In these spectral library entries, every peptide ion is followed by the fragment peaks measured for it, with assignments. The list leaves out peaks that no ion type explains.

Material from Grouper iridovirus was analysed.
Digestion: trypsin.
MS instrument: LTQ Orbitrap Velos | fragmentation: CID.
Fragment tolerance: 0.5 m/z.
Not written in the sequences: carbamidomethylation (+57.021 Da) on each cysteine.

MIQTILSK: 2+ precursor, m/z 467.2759
• 217.08 | 528 [a2]
• 234.08 | 63 [y2]
• 245.08 | 312 [b2]
• 336.27 | 37 [y6-H2O^2+]
• 347.42 | 93 [y3]
• 373.19 | 126 [b3]
• 374.30 | 16 [b3 M+1]
• 443.39 | 41 [y4-NH3]
• 458.53 | 197 [prec-H2O^2+]
• 460.31 | 39 [y4]
• 561.39 | 294 [y5]
• 562.37 | 63 [y5 M+1]
• 569.31 | 30 [b5-H2O]
• 587.32 | 23 [b5]
• 671.41 | 77 [y6-H2O]
• 689.45 | 999 [y6]
• 690.43 | 261 [y6 M+1]
• 700.39 | 34 [b6]
• 802.58 | 104 [y7]
• 803.72 | 38 [y7 M+1]
Estimated confidence: near certain, 99%